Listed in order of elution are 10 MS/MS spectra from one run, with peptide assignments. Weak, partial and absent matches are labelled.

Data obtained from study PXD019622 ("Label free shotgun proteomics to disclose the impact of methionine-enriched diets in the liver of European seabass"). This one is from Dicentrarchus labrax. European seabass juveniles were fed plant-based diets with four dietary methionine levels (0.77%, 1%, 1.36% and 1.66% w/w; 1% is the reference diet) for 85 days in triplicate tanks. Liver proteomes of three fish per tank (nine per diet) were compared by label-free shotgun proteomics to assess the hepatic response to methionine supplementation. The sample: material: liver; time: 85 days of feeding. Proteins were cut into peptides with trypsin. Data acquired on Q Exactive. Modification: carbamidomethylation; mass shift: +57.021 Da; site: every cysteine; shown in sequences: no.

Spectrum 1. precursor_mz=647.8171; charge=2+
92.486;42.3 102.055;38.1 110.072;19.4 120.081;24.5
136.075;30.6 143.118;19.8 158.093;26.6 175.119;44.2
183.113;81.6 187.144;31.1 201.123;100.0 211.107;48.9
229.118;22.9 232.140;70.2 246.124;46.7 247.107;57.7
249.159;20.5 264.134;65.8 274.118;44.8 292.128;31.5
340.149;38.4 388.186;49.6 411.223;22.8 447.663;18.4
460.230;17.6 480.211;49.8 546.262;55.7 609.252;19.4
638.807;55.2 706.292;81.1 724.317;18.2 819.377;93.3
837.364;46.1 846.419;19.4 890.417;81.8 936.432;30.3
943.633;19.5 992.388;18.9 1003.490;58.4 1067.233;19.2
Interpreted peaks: immonium Y (136.075), y1-17 (158.093), y1 (175.119), y2 (232.140), a2 (264.134), b2-18 (274.118), b2 (292.128), b3-17 (388.186), y5 (546.262), precursor-18(2+) (638.807), y6 (706.292), y7 (819.377), y8 (890.417), y9 (1003.490)
Ranking: {"QYLALCAQDGR": "confident"}
Elemental formula: C54H87N17O18S; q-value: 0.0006; From protein: WD repeat domain 43 (wdr43, A0A8C4NTQ6); Location: 22-32
Probably mixed in: EVEVEVESMDK [z=2] - b2 (229.118), y4 (480.211), y5 (609.252), y7 (837.364), y8 (936.432)

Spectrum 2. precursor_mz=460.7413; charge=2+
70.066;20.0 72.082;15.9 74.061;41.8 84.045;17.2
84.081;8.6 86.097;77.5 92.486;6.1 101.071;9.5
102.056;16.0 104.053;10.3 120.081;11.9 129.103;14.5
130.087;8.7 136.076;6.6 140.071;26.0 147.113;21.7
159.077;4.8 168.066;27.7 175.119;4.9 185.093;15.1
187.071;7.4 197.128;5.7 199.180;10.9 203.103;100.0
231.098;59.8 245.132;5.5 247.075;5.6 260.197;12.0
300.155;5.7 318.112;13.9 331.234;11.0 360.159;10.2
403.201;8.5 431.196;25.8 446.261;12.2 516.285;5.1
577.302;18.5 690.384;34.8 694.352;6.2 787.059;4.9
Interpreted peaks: a1 (74.061), immonium E-18 (84.045), immonium K-17 (84.081), immonium L/I (86.097), immonium E (102.056), immonium M (104.053), y1-18 (129.103), y1-17 (130.087), y1 (147.113), internal DA-28 (159.077), internal DA (187.071), a2 (203.103), b2 (231.098), internal LM (245.132), internal MD (247.075), y2 (260.197), internal DAI (300.155), internal MDA (318.112), y3 (331.234), internal LMD (360.159), internal LMDA (431.196), y4 (446.261), y5 (577.302), y6 (690.384)
Ranking: {"TELMDAIK": "confident"}
Elemental formula: C39H69N9O14S; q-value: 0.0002

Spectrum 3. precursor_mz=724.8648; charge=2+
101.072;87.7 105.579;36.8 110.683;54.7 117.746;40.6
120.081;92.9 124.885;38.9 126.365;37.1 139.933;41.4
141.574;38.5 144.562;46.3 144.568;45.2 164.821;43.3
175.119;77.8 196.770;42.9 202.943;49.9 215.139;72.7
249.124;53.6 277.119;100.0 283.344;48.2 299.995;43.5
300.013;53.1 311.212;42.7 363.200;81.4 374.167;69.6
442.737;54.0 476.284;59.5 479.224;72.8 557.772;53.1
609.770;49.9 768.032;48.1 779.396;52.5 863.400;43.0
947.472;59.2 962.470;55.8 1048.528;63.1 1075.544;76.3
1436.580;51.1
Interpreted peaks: y1 (175.119), a2 (215.139), y3 (363.200), y4 (476.284), y8 (947.472), y9 (1048.528)
Ranking: {"ELGTTDNEILTSR": "fairly confident"}
Elemental formula: C59H101N17O25

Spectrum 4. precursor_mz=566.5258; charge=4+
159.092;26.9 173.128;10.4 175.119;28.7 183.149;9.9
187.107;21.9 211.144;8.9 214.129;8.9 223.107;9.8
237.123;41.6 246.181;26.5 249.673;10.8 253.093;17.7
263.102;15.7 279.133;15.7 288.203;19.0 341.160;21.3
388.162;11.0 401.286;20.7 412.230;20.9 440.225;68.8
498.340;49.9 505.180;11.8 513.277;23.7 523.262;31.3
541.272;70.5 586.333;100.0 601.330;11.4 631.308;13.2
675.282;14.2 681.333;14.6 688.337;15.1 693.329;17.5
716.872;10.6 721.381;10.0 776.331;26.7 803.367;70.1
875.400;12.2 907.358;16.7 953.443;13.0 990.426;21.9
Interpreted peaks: immonium W (159.092), b2 (214.129), y2 (246.181), internal HD (253.093), internal FD (263.102), internal PGW (341.160), a4 (412.230), b4 (440.225), internal HDHD (505.180), a5 (513.277), b5-18 (523.262), b5 (541.272), y5 (586.333), y12(2+) (681.333), b6 (688.337), b7 (803.367), y8 (953.443)
Ranking: {"RGPETFDVTGLHDHDPGWVK": "fairly confident"}
Elemental formula: C101H147N29O31; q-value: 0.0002; From protein: Chitinase domain-containing protein 1 (chid1, A0A8C4EY49); Location: 112-131

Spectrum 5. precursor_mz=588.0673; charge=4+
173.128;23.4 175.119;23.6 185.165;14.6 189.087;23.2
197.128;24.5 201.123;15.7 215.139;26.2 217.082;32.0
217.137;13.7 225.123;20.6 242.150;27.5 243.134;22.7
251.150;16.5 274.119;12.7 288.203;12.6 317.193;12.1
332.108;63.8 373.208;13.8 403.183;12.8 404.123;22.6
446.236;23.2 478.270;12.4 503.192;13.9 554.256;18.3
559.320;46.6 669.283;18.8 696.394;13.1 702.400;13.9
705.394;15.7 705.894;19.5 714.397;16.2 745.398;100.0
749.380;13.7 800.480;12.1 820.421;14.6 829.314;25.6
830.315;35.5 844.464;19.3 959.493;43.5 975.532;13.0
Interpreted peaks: b2-17 (225.123), b2 (242.150), y4 (478.270), y5-18 (559.320), y6-18 (696.394), y12(2+) (705.394), y12(2+) 13C (705.894), y6 (714.397)
Ranking: {"LQQLEEAQPDKELIHVTMVK": "tentative"}

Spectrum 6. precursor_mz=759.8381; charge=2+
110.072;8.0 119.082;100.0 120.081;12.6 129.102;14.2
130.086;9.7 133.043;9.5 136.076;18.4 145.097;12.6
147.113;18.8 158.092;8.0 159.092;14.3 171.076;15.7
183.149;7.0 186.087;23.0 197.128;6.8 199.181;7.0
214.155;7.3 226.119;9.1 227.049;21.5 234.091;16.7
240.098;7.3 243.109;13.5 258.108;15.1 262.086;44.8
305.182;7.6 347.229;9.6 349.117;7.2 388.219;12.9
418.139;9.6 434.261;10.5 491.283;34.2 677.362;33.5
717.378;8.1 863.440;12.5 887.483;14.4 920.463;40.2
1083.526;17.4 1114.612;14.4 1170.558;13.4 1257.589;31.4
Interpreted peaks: y1-18 (129.102), y1-17 (130.086), immonium C(cam) (133.043), immonium Y (136.076), y1 (147.113), immonium W (159.092), a2 (234.091), b2 (262.086), y3 (347.229), b3 (349.117), b4-18 (418.139), y4 (434.261), y5 (491.283), y6 (677.362), y7 (863.440), y8 (920.463), y9 (1083.526), y10 (1170.558), y11 (1257.589)
Ranking: {"TCSSYGWWGSTVK": "confident"}
Elemental formula: C68H95N17O21S; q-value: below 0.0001; From protein: pancreatic elastase (ELA3, E6ZF37); Location: 190-202

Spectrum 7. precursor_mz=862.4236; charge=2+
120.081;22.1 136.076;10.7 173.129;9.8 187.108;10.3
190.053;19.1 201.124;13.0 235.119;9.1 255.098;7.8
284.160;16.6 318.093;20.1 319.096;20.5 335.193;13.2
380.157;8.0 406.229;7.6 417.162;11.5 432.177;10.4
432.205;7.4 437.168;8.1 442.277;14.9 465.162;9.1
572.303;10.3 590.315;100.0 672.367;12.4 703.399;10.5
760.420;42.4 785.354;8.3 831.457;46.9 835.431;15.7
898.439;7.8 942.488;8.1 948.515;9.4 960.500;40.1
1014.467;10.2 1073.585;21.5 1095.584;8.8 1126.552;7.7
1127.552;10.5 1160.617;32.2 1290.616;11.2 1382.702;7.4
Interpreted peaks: immonium F (120.081), internal SL-28 (173.129), b2 (187.108), internal SL (201.124), internal SDD (318.093), y3 (335.193), y4 (406.229), b4 (417.162), internal SDDF (465.162), y6-18 (572.303), y6 (590.315), y7 (703.399), y8 (760.420), y9 (831.457), y10-18 (942.488), y10 (960.500), y11 (1073.585), y12 (1160.617)
Ranking: {"VSDDFSLEAGLPSASTK": "confident"}
Elemental formula: C74H118N18O29; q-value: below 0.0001

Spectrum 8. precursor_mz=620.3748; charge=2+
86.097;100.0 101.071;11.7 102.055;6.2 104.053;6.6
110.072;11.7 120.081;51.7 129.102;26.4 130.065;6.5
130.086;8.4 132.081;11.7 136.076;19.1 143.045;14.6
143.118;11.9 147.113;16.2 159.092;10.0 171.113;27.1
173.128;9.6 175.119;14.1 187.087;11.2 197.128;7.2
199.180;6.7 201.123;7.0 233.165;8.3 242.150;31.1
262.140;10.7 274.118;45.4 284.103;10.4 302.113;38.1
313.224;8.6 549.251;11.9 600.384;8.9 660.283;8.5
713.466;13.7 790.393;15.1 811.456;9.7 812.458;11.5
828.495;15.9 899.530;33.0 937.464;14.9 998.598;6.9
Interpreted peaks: immonium L/I (86.097), immonium Q (101.071), a2 (143.118), b2 (171.113), y1 (175.119), b3 (242.150), y5 (600.384), y6 (713.466), y7 (828.495), y8 (899.530), y9 (998.598)
Ranking: {"LGAVADLQLAIR": "confident"}
Elemental formula: C55H98N16O16; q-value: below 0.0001; From protein: Glucuronokinase with putative uridyl pyrophosphorylase (A0A8C4DY47); Location: 100-111

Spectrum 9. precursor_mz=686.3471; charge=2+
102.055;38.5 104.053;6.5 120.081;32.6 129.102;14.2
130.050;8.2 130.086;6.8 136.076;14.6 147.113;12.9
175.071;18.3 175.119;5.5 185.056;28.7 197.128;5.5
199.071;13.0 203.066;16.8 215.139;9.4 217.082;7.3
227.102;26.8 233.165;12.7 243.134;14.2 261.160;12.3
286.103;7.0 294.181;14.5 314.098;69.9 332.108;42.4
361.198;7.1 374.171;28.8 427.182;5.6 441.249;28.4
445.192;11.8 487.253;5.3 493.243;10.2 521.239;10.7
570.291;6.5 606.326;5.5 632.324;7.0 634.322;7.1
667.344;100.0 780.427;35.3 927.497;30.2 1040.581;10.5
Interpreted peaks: immonium E (102.055), immonium F (120.081), y1-18 (129.102), y1-17 (130.086), y1 (147.113), a2 (175.071), b2-18 (185.056), internal SE-18 (199.071), b2 (203.066), internal EL-28 (215.139), internal SE (217.082), internal PE (227.102), internal LF-28 (233.165), internal EL (243.134), internal LF (261.160), y2 (294.181), b3-18 (314.098), b3 (332.108), internal PEF (374.171), b4-18 (427.182), y3 (441.249), b4 (445.192), internal FLPE (487.253), internal PEFF (521.239), y4 (570.291), y5 (667.344), y6 (780.427), y7 (927.497), y8 (1040.581)
Ranking: {"DSELFLPEFFK": "confident"}
Elemental formula: C67H94N12O19; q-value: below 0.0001; From protein: Potassium channel tetramerisation domain containing 12.2 (A0A8C4IH18); Location: 82-92

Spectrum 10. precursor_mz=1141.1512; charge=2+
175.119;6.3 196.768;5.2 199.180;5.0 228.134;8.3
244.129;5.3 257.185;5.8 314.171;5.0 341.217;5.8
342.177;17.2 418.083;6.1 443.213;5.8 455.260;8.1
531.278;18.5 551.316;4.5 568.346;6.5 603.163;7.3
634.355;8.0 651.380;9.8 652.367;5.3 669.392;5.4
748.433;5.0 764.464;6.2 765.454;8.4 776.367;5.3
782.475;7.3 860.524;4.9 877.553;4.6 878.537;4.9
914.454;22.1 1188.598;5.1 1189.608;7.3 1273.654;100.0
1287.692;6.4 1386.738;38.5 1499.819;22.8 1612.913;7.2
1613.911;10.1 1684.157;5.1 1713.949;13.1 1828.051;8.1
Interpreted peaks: y1 (175.119), b2 (228.134), internal NIL (341.217), b3 (342.177), b4 (455.260), b5-17 (551.316), b5 (568.346), b6-18 (651.380), b6-17 (652.367), b6 (669.392), b7-18 (764.464), b7-17 (765.454), y6 (776.367), b7 (782.475), b8-18 (877.553), b8-17 (878.537), y11 (1273.654), y12 (1386.738), y13 (1499.819), y14 (1612.913), y14 13C (1613.911), y15 (1713.949)
Ranking: {"LNNILTLLLPSTLVNWATER": "confident"}
Elemental formula: C104H173N27O30; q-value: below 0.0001; From protein: Flavin-containing monooxygenase (LOC127350567, A0A8P4G5U3); Location: 263-282